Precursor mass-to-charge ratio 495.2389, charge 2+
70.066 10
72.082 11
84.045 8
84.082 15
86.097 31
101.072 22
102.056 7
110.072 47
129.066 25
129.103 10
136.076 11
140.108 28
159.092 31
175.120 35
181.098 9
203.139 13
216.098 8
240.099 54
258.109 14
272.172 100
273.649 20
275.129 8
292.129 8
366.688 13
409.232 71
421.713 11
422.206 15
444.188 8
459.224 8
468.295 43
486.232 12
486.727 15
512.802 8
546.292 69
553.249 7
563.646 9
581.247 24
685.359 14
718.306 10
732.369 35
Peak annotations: y1 +R 175.12, y2 +P 272.17, y3 +H 409.23, y4 +H 546.29, y4^2 273.65, y5 +W 732.37, y5^2 366.69, b2 +[Acetyl]-SQ 258.11, b3 +W 444.19, b4 +H 581.25, b5 +H 718.31, y6-17^2 422.21, b2-18 240.10, a1 102.06, a4 553.25, p-18^2 486.23, p-17^2 486.73, imm P 70.07, imm Q-17 84.05, imm Q 101.07, imm H 110.07, imm W 159.09
Call: [Acetyl]-SQWHHPR
Match probability: 99%
Modifications: acetylation on the N-terminus | Monoisotopic mass: 988.4627 Da | Error: +0.5 ppm | Intensity explained: 70% | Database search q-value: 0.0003 | Source protein: RNA/RNP complex-1-interacting phosphatase (DUSP11, O75319) | Location: 2-8 | Protein's organism: Homo sapiens | Observed mass: 988.463 Da

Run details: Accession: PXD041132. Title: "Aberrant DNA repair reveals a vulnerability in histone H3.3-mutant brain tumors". Source species: Homo sapiens. Recorded for this sample: strain: U2OS; material: cells (histone gel bands from total extract). Protease: trypsin. How were the spectra acquired? On Q Exactive HF, using HCD.